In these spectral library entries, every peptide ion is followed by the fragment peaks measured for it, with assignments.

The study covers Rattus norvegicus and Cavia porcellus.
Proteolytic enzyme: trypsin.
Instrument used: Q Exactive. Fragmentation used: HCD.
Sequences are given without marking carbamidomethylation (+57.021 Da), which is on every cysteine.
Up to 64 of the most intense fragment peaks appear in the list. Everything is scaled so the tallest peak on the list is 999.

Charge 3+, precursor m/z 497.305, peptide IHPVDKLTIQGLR
(1043.624,240) y9
(928.602,111) y8
(800.503,286) y7
(787.473,79)
(764.433,120)
(687.419,422) y6
(674.386,195)
(656.372,58)
(586.371,144) y5
(567.363,116)
(545.345,86)
(535.328,95)
(473.288,148) y4
(454.280,69)
(440.253,75) int. PVDK
(416.298,76)
(377.145,79)
(345.227,89) y3
(341.191,102)
(312.157,164) int. PVD
(251.151,608) b2
(244.166,63)
(244.130,113)
(234.125,357)
(226.119,195)
(223.156,198) a2
(215.140,105)
(213.160,71)
(204.135,85)
(201.124,79)
(200.141,73)
(199.181,321)
(197.129,241)
(187.145,103)
(187.109,59)
(186.124,91)
(185.166,113)
(185.130,76)
(183.150,67)
(183.114,56)
(182.093,65)
(178.135,155)
(175.120,618) y1
(173.129,194)
(173.057,70)
(169.134,450)
(166.062,574)
(158.093,126) y1-NH3
(157.134,115)
(155.082,132)
(147.113,262)
(143.119,127)
(141.103,74)
(138.067,57)
(136.076,473)
(130.087,190)
(129.103,807)
(129.066,102)
(127.087,67)
(120.081,866)
(116.071,68)
(115.087,76)
(112.088,90) imm. R-NH3
(110.072,999) imm. H
Reliability: almost certain, 99%

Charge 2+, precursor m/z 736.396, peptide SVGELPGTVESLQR
(1099.622,70) y10
(986.530,999) y9
(969.510,75) y9-NH3
(968.523,58) y9-H2O
(889.476,151) y8
(832.454,77) y7
(804.408,54)
(780.326,49)
(731.409,86) y6
(632.339,133) y5
(503.294,215) y4
(493.769,68) y9²⁺
(485.270,47) y9-H2O²⁺ 13C
(484.764,45) y9-H2O²⁺
(484.242,43) int. PGTVE
(373.173,134) b4
(355.163,70) b4-H2O
(345.178,75) a4
(310.141,61)
(308.172,53)
(303.179,60) y2
(300.157,143) int. GEL
(286.147,54)
(268.166,63) int. LPG
(256.130,73) int. PGT
(255.171,56)
(254.150,44)
(244.130,192) b3
(243.134,117) int. EL
(242.151,57) int. LQ
(240.135,46)
(240.099,46)
(227.176,79)
(226.119,79) b3-H2O
(225.123,56) int. EL-H2O
(215.140,80) int. EL-CO
(209.142,45)
(209.092,47)
(201.124,117) int. TV
(197.129,104)
(195.089,153)
(187.108,283) b2
(187.072,268) int. GE
(185.165,47)
(175.120,260) y1
(173.129,116) int. TV-CO
(169.134,55)
(169.098,51) b2-H2O
(167.094,44)
(159.113,483) a2
(159.078,77) int. GT
(158.093,53) y1-NH3
(157.098,47) int. VG
(155.082,149) int. PG
(147.113,113)
(141.103,61)
(141.066,49) int. GT-H2O
(136.076,173)
(130.087,89)
(129.103,250) int. VG-CO
(129.066,44)
(120.081,169)
(110.072,280)
(102.056,72) imm. E
Reliability: almost certain, 99%

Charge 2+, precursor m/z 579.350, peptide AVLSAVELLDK
(987.578,29) y9
(874.490,59) y8
(787.461,48) y7
(716.424,41) y6
(617.357,54) y5
(500.276,56)
(488.312,72) y4
(482.263,30)
(387.191,55) int. SAVE
(375.228,75) y3
(369.179,41)
(342.205,53) int. VEL
(300.158,52) int. AVE
(272.172,33)
(262.141,103) y2
(258.146,59) int. SAV
(255.148,27)
(254.151,54)
(243.136,44) int. EL
(240.138,26) int. SAV-H2O
(233.167,37)
(229.119,79) int. VE
(228.136,29)
(227.177,30) int. LL
(226.121,39)
(215.140,41) int. EL-CO
(213.161,30) int. VL
(213.089,28)
(211.146,26)
(204.136,40)
(201.125,118) int. LS
(200.141,34)
(199.182,50) int. LL-CO
(197.130,36)
(187.145,31)
(187.109,151)
(185.166,66) int. VL-CO
(185.130,28)
(183.150,51)
(183.114,66) int. LS-H2O
(175.121,104)
(173.130,90) int. LS-CO
(171.114,346) b2
(169.099,30)
(159.093,42)
(159.078,40) int. SA
(158.094,33)
(155.083,31)
(147.114,147) y1
(143.119,593) a2
(136.077,200)
(130.087,93) y1-NH3
(130.066,32)
(129.103,201) y1-H2O
(127.088,26)
(120.082,344)
(115.088,26)
(110.072,209)
(102.056,70) imm. E
(101.072,60)
(87.056,53)
(86.097,999) imm. L/I
(84.082,163) imm. K-NH3
(84.045,96) imm. E-H2O
Reliability: almost certain, 99%

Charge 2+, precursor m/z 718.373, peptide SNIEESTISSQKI
(926.402,54)
(915.497,73)
(863.490,50) y8
(684.410,55)
(562.321,130) y5
(475.291,66) y4
(411.151,51)
(378.182,51)
(371.231,53) y3-NH3
(316.147,59)
(315.166,107) b3
(300.120,51)
(298.140,63) b3-NH3
(288.134,85)
(284.161,61)
(271.142,114)
(270.146,191)
(260.197,222) y2
(260.140,228)
(259.093,52)
(243.135,105)
(241.082,57)
(240.135,212)
(239.152,102)
(218.150,52)
(217.082,64)
(216.099,80)
(215.140,132)
(213.088,70)
(202.083,999) b2
(201.124,92)
(200.140,73)
(200.104,197)
(197.129,64)
(187.145,51)
(187.087,134)
(187.072,56)
(185.092,89)
(185.056,163) b2-NH3
(183.113,58)
(183.077,84)
(175.120,286)
(174.088,67) a2
(173.129,58)
(171.077,67)
(167.082,57)
(167.045,56)
(159.092,123)
(158.093,71)
(157.061,156)
(155.082,57)
(147.113,241)
(143.118,51)
(136.076,577)
(132.081,121)
(130.087,179)
(130.065,58)
(129.103,683)
(129.066,223)
(120.081,120)
(115.051,86)
(110.072,233)
(102.056,94) imm. E
(101.072,186) imm. Q
Reliability: almost certain, 99%